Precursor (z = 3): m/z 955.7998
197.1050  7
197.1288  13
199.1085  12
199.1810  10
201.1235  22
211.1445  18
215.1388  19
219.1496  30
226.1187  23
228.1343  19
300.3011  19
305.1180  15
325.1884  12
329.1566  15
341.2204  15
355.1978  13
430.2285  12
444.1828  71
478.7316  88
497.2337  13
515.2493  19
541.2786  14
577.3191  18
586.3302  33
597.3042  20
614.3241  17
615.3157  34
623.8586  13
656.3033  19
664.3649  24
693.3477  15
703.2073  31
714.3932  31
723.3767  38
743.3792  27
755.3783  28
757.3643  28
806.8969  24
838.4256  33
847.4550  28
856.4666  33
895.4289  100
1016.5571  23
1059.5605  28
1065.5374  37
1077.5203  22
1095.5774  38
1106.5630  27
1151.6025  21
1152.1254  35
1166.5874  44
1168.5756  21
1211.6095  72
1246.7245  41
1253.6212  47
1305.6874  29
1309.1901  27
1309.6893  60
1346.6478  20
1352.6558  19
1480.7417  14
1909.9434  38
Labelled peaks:
* 847.4550 = y7
* 1253.6212 = y10 +FQM
* 1480.7417 = y12 +QV
* 1909.9434 = y16
* 1211.6095 = y20++
* 329.1566 = b3 +GRD
* 444.1828 = b4 +D
* 478.7316 = b8++
* 757.3643 = b13++
* 806.8969 = b14++ +V
* 197.1050 = b2-NH3
Likeliest peptide: GRDDLRQDAVMQQVFQMCNTLLQR
ID confidence: 0.90
Modifications: none
Molecular formula: C118H197N39O38S3
Calculated mass: 2864.3844 Da
Neutral mass: 2864.378 Da
Order not fixed by the main ion series: G1-D3, L5-D8, A9-Q12, F15-M17, C18-R24

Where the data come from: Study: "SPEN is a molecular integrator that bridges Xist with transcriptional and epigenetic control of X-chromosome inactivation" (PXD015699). The sample analysed here came from Mus musculus. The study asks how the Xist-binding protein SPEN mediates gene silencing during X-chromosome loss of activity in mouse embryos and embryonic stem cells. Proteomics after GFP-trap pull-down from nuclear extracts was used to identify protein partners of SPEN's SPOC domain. The sample: material: nuclear extract; extract: GFP-trap immunoprecipitate. Digest: trypsin. Spectra from Q Exactive HF-X, fragmentation method HCD.